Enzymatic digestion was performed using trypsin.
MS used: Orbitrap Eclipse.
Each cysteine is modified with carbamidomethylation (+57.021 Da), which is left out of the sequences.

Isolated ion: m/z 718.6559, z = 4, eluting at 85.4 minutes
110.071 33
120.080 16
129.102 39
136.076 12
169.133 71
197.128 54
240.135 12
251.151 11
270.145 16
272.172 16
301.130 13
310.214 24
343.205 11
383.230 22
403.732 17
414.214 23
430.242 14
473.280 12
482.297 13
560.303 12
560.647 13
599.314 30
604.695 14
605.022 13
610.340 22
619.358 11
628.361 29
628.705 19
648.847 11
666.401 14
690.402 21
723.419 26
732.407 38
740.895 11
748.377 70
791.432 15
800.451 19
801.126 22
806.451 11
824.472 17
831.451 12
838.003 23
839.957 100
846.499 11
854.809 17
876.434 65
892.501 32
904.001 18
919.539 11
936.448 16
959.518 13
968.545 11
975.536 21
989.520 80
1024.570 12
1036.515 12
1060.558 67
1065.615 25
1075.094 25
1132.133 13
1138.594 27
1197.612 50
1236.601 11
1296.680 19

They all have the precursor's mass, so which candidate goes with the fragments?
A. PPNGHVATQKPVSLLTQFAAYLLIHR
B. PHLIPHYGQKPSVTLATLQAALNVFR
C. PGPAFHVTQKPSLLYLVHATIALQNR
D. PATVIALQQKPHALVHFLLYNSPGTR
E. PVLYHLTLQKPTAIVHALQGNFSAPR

Best fit: E

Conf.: 99%
Assigned peaks:
839.957  y16++
989.520  y9
169.133  a2
748.377  y7
1060.558  y10
876.434  y8
197.128  b2
1197.612  y11
110.071  imm(H)
892.501  y24+++
599.314  y11++
628.361  b17+++
723.419  b6
1075.094  y20++
1065.615  b9
310.214  b3
838.003  b15++
414.214  int. LYH
383.230  int. PTAI
610.340  b5
1296.680  y12
800.451  y22+++
904.001  y17++
854.809  y23+++
824.472  b7
403.732  b7-H2O++
120.080  imm(F)
270.145  int. PTA
272.172  y2
791.432  y15++
430.242  y4
604.695  b16+++
959.518  y18-NH3++
482.297  int. PTAIV
301.130  int. YH
136.076  imm(Y)
1024.570  y19++
473.280  b4
560.303  y16+++
831.451  y16-NH3++
806.451  b7-H2O
919.539  b8-H2O
343.205  y3
648.847  y12++
619.358  int. PTAIVH
251.151  int. HL
740.895  y14++